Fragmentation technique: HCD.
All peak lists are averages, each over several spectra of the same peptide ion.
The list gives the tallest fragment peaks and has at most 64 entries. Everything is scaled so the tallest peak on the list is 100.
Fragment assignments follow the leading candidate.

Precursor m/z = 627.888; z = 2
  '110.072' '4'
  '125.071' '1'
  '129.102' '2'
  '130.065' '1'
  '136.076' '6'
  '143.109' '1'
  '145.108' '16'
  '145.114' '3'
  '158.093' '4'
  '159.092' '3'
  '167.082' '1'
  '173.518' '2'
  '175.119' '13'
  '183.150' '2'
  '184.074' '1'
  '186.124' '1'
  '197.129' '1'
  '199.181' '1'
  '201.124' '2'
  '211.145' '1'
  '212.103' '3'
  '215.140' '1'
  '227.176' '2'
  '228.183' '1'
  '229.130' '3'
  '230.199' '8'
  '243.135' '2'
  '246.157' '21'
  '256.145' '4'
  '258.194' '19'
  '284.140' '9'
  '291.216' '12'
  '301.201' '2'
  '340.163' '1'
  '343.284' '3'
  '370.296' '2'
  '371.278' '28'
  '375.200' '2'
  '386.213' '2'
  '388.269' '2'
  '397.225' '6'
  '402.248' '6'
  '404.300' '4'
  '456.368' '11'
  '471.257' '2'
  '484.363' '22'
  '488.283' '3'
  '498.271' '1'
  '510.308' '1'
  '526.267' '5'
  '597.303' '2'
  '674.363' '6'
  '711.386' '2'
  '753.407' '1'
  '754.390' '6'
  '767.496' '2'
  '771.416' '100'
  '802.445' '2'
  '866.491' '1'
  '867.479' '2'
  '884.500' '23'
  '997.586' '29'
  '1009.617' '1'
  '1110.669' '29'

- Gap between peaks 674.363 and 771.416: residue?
  Subtraction gives 97.053, which matches the residue mass of proline (P) (97.053).

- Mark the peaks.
  145.11 [cleaved tag], 158.09 [y1-NH3], 159.09 [Imm-W], 175.12 [y1], 183.15 [internal LP-CO], 199.18 [internal LL-CO], 211.15 [internal LP], 215.14 [internal LE-CO], 227.18 [internal LL], 229.13 [y2-NH3], 230.20 [a1], 243.14 [internal LE], 246.16 [y2], 256.15 [internal PW-CO], 258.19 [b1], 284.14 [internal PW], 343.28 [a2], 371.28 [b2], 375.20 [y3], 386.21 [y6^2+], 397.23 [internal LPW], 456.37 [a3], 471.26 [y4-NH3], 484.36 [b3], 488.28 [y4], 510.31 [internal LLPW], 526.27 [internal PWLE], 597.30 [internal PWLEA], 674.36 [y5], 753.41 [y6-H2O], 754.39 [y6-NH3], 767.50 [b5], 771.42 [y6], 866.49 [y7-H2O], 867.48 [y7-NH3], 884.50 [y7], 997.59 [y8], 1009.62 [b7]

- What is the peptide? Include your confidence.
  (itraq4)-LLLPWLEAR
How sure: very high
Lower-ranked matches: nothing close

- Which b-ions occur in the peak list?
  b1, b2, b3, b5 and b7.

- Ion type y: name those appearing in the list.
  y1, y2, y3, y4, y5, y6, y7 and y8.

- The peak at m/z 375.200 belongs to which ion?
  The ion y3 gives the peak at m/z 375.200; it corresponds to the last 3 residues (EAR), charge 1+.